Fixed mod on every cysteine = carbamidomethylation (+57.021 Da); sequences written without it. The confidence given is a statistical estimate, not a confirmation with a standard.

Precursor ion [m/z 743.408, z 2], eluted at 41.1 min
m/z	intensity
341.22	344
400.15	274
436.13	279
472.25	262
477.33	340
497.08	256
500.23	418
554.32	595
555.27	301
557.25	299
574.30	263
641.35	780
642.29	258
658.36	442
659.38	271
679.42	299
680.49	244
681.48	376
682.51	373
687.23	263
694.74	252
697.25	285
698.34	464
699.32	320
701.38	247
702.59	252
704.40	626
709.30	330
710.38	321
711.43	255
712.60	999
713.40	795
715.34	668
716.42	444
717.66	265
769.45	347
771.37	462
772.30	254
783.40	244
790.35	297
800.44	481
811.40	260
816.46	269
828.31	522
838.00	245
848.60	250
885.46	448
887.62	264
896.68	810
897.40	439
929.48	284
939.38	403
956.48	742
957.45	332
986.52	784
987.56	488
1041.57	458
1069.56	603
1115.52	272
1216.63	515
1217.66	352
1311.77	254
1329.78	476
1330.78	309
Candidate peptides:
- RLTETNIQINQR: near certain, 99%
PTMs: none; Formula: C61H108N22O21; Calculated monoisotopic mass: 1484.8059 Da; Cleavages seen: 10 of 11; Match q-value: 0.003; Protein: Guanylate kinase (gmk, Q601H3); Stretches of unproven order: N10-Q11
Annotation: y3-NH3 at 400.15, a4 at 472.25, b4 at 500.23, y5 at 658.36, b6-H2O at 697.25, b6 at 715.34, y6 at 771.37, y6 isotope at 772.30, b7-NH3 at 811.40, b7 at 828.31, y7 at 885.46, b8 at 956.48, b8 isotope at 957.45, y8 at 986.52, y8 isotope at 987.56, b9 at 1069.56, y9 at 1115.52, y10 at 1216.63, y10 isotope at 1217.66, b11 at 1311.77, y11 at 1329.78, y11 isotope at 1330.78

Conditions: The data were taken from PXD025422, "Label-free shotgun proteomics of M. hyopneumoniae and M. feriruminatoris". Organisms in this study: Mesomycoplasma hyopneumoniae 232 and Mycoplasma feriruminatoris. Conditions of this sample: strain: 232; material: cells; medium: Hayflick medium without glucose with 0.5% sodium pyruvate; time: 48 h growth. Protease used: trypsin. Fragment spectra were generated by CID and measured on LTQ Orbitrap Velos. Expect fragment mass errors of up to 0.5 m/z.